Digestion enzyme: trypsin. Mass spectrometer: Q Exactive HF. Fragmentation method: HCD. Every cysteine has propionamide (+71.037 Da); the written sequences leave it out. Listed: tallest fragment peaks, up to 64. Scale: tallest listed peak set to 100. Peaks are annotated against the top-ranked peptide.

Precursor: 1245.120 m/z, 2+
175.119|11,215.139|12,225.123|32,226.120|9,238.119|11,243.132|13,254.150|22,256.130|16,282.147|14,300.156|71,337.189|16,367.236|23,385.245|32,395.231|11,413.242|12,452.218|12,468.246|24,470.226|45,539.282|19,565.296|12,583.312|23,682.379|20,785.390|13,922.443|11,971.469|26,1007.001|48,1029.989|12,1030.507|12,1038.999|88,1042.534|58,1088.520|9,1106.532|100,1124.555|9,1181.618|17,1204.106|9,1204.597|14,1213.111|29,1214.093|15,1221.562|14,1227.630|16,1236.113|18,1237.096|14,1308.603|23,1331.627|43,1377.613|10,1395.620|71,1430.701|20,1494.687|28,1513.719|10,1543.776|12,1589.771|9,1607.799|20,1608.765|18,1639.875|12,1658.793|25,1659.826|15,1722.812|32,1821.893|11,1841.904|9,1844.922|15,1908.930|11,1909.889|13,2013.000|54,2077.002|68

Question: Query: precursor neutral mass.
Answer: 2488.225 Da, the result of (m/z minus 1.00728) times 2.

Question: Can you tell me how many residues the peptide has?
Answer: Its length is 24 residues.

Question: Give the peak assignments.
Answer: 468.25 y(4), 539.28 y(5), 785.39 y(7), 922.44 y(8), 1106.53 y(10), 1221.56 y(11), 1308.60 y(12), 1395.62 y(13), 1494.69 y(14), 1607.80 y(15), 1722.81 y(16), 1821.89 y(17), 1908.93 y(18), 2077.00 y(20), 1039.00 y(20)^2, 243.13 b(2), 300.16 b(3), 413.24 b(4), 1181.62 b(12), 1042.53 y(10)-CH4SO, 1088.52 y(10)-H2O, 1331.63 y(13)-CH4SO, 1377.61 y(13)-H2O, 1430.70 y(14)-CH4SO, 1543.78 y(15)-CH4SO, 1589.77 y(15)-H2O, 2013.00 y(20)-CH4SO, 1007.00 y(20)-CH4SO^2, 1029.99 y(20)-H2O^2, 225.12 b(2)-H2O, 282.15 b(3)-H2O, 395.23 b(4)-H2O, 215.14 a(2), 385.25 a(4), 1213.11 precursor-CH4SO^2, 1236.11 precursor-H2O^2, 238.12 int. PAS-H2O, 256.13 int. PAS, 470.23 int. PASVD, 583.31 int. PASVDL

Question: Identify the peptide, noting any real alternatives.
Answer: ELGIPASVDLVSSDPSHM(+15.99)VASFSK
Confidence: firm, 99%

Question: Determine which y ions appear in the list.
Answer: y4, y5, y7, y8, y10, y11, y12, y13, y14, y15, y16, y17, y18 and y20.

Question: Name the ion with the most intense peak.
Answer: It is y(10) at m/z 1106.532: the last 10 residues (PSHMVASFSK), charge 1+.